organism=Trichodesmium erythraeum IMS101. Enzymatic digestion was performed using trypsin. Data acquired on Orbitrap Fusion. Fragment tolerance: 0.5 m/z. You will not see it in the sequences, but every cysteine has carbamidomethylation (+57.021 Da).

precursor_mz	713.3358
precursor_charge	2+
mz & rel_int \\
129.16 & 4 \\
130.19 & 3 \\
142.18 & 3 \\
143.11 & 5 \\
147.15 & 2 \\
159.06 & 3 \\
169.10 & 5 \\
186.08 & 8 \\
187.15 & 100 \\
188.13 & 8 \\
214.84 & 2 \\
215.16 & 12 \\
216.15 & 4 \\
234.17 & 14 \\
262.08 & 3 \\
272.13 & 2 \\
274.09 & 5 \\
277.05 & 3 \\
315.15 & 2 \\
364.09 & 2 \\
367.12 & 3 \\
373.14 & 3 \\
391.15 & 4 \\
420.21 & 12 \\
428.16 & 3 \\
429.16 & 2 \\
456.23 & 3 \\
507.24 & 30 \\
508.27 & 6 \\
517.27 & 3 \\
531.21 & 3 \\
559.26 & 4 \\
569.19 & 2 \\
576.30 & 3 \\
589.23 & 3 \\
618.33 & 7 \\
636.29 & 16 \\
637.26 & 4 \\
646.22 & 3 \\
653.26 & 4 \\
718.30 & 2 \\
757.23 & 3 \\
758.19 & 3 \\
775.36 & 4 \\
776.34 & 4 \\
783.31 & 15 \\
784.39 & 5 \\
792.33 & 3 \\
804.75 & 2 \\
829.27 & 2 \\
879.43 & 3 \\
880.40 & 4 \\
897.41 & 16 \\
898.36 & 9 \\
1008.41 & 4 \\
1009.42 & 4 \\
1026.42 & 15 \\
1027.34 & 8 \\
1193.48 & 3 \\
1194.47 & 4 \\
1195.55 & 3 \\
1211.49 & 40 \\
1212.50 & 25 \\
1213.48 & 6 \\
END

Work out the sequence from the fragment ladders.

With a charge of 2+, the precursor at m/z 713.3358 amounts to 1424.657 Da as a neutral molecule.

The y series goes from the C-terminus, and its starting value is water plus a proton (19.018):
y1 147.15: +128.13 = K/Q
y2 234.17: +87.02 = S
y3 420.21: +186.04 = W
y4 507.24: +87.03 = S
y5 636.29: +129.05 = E
y6 783.31: +147.02 = F
y7 897.41: +114.10 = N
y8 1026.42: +129.01 = E
y10 1211.49: +185.07 = a mass that would fit A + N, or G + K/Q
The gap from the last y ion to the whole peptide (MH+) is 214.17, which corresponds to a mass that would fit D + V, or L/I + T

b fragments, read from the N-terminus, starting with one proton (1.007):
b2 215.16: +214.15 = a mass that would fit D + V, or L/I + T
b3 272.13: +56.97 = G

Joining the ladders at b 272.13 and y 1026.42: 128.12 = K/Q

Reading, N- to C-terminus: (214.15 Da)G(K/Q)ENFESWS(K/Q) (unresolved stretches are given as masses).

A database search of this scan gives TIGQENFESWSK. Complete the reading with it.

TI weighs 214.132, for the gap of 214.15.
The whole peptide comes to 1424.657 Da, against 1424.657 measured.

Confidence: almost certain
Peak annotations: a2 187.15, y10 1211.49, y4 507.24, y10 isotope 1212.50, y5 636.29, y7 897.41, y8 1026.42, y6 783.31, y2 234.17, y3 420.21, b2 215.16, y7 isotope 898.36, y8 isotope 1027.34, y5-H2O 618.33, y4 isotope 508.27, y6 isotope 784.39, y8-H2O 1008.41, y5 isotope 637.26, y10-NH3 1194.47, y1-H2O 129.16, y7-NH3 880.40, y10-H2O 1193.48, W immonium 159.06, y10-NH3 isotope 1195.55, y7-H2O 879.43, b3 272.13, y1 147.15